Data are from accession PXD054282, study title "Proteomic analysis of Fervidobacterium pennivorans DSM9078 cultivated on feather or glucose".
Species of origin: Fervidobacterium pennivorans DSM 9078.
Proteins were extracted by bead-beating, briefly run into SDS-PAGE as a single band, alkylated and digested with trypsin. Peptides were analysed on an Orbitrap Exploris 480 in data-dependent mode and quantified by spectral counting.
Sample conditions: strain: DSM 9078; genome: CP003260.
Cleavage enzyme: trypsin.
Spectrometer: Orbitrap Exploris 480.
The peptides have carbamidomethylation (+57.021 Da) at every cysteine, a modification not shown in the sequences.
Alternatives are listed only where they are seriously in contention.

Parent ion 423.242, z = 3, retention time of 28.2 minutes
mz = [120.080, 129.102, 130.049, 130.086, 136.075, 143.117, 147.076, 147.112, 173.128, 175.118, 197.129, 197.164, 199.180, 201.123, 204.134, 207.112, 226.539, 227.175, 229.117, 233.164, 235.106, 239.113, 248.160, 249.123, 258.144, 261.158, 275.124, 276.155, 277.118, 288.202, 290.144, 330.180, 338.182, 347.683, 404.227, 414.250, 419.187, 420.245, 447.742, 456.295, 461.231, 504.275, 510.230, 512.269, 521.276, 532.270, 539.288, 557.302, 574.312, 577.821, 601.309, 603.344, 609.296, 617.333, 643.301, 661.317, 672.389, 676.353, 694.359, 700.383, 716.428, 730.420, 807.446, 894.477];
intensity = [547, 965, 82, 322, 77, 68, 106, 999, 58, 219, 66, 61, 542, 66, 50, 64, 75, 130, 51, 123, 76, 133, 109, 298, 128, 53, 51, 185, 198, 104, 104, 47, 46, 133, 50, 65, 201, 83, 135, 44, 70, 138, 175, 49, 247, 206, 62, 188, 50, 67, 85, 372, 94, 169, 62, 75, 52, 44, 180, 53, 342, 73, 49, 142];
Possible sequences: {"ILFSIHHTATK": 0.99}
Modifications: none
Formula: C59H94N16O15
Calculated monoisotopic mass: 1266.7085 Da
Matched intensity: 56%
Bond coverage: 9 of 10
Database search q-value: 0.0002
Protein: Diguanylate cyclase (GGDEF) domain-containing protein (Ferpe_1152, H9UCK9)
Protein positions: 422-432
Measured neutral mass: 1266.704 Da
Order taken from the database: T8-A9
Marked peaks:
* 147.112 = y1
* 248.160 = y2
* 420.245 = y4
* 557.302 = y5
* 694.359 = y6
* 347.683 = y6++
* 807.446 = y7
* 404.227 = y7++
* 894.477 = y8
* 447.742 = y8++
* 521.276 = y9++
* 577.821 = y10++
* 227.175 = b2
* 129.102 = y1-H2O
* 130.086 = y1-NH3
* 539.288 = y5-H2O
* 676.353 = y6-H2O
* 512.269 = y9-H2O++
* 199.180 = a2
* 173.128 = internal-SI-CO
* 201.123 = internal-SI
* 207.112 = internal-FS-CO
* 233.164 = internal-LF-CO
* 235.106 = internal-FS
* 261.158 = internal-LF
* 275.124 = internal-HH
* 338.182 = internal-SIH
* 120.080 = immonium F
Likely co-fragmented peptide: THGVDVEIEDR, charge 3, m/z 423.87; its peaks: y1 175.118, b2 239.113, y2 290.144, y3 419.187, b5 510.230, y4 532.270, b6 609.296, y5 661.317